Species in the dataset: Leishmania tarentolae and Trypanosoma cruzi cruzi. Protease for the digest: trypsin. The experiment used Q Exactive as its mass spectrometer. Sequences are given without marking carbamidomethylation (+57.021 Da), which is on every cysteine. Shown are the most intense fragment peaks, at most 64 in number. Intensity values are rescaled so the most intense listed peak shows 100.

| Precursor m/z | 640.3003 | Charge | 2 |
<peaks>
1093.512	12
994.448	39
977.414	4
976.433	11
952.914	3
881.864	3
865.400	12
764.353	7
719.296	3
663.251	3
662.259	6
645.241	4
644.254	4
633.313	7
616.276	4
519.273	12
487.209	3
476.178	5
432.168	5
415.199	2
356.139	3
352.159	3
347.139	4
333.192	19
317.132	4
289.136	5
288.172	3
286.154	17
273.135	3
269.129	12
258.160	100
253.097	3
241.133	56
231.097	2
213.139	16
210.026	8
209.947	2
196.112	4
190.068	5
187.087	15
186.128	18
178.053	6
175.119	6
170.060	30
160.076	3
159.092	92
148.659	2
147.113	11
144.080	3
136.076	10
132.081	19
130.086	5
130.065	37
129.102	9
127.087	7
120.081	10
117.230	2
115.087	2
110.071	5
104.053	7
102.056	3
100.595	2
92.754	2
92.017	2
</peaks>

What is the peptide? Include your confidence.
WVETMNWWK (99%)

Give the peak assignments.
[(258.160, "a2"), (159.092, "W immonium"), (994.448, "y7"), (333.192, "y2"), (286.154, "b2"), (519.273, "y3"), (1093.512, "y8"), (865.400, "y6"), (976.433, "y7-H2O"), (147.113, "y1"), (129.102, "y1-H2O"), (104.053, "M immonium"), (633.313, "y4"), (764.353, "y5"), (130.086, "y1-NH3"), (476.178, "ETMN internal"), (432.168, "MNW internal"), (347.139, "TMN internal"), (977.414, "y7-NH3"), (487.209, "NWW internal"), (102.056, "E immonium"), (415.199, "b3"), (231.097, "ET internal")]

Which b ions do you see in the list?
b2 and b3.

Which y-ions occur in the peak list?
y1, y2, y3, y4, y5, y6, y7 and y8.

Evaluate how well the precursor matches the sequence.
The theoretical m/z is 640.3001, which gives an error of +0.4 ppm.